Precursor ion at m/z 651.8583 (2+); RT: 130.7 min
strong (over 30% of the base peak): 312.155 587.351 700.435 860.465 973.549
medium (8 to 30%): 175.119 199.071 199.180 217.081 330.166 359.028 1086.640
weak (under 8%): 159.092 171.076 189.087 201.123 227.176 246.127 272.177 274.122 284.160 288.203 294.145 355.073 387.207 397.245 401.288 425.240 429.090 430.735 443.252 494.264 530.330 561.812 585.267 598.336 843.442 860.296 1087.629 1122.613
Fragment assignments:
m/z 175.119: y1
m/z 288.203: y2
m/z 401.288: y3
m/z 530.330: y4
m/z 587.351: y5
m/z 700.435: y6
m/z 860.465: y7
m/z 430.735: y7 2+
m/z 973.549: y8
m/z 1086.640: y9
m/z 217.081: b2
m/z 330.166: b3
m/z 443.252: b4
m/z 843.442: y7-NH3
m/z 199.071: b2-H2O
m/z 312.155: b3-H2O
m/z 425.240: b4-H2O
m/z 585.267: b5-H2O
m/z 189.087: a2
m/z 199.180: internal-IL-CO
m/z 201.123: internal-SI
m/z 227.176: internal-IL
m/z 246.127: internal-LC(+57.02)-CO
m/z 274.122: internal-LC(+57.02)
m/z 387.207: internal-ILC(+57.02)
Sequence: ESILC(+57.02)LGEIIR
Estimated confidence: firm
Alternatives: none close
Mods: carbamidomethylation on C5 | Formula: C56H99N15O18S | Precursor mass error: +0.6 ppm | Protein match: 1-deoxy-D-xylulose 5-phosphate reductoisomerase (dxr, O66722) | Location: 119-129 | Observed mass: 1301.702 Da | Residues whose order the peaks leave open: E1-S2

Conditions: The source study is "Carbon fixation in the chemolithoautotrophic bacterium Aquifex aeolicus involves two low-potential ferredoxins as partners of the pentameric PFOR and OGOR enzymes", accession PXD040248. The sample derives from Aquifex aeolicus. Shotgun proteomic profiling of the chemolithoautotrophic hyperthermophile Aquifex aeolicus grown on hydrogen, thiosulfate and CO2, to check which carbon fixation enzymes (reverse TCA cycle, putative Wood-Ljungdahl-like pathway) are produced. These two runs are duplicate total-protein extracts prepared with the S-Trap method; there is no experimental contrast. Digestion: trypsin. Mass spectrometer Q Exactive, fragmentation HCD.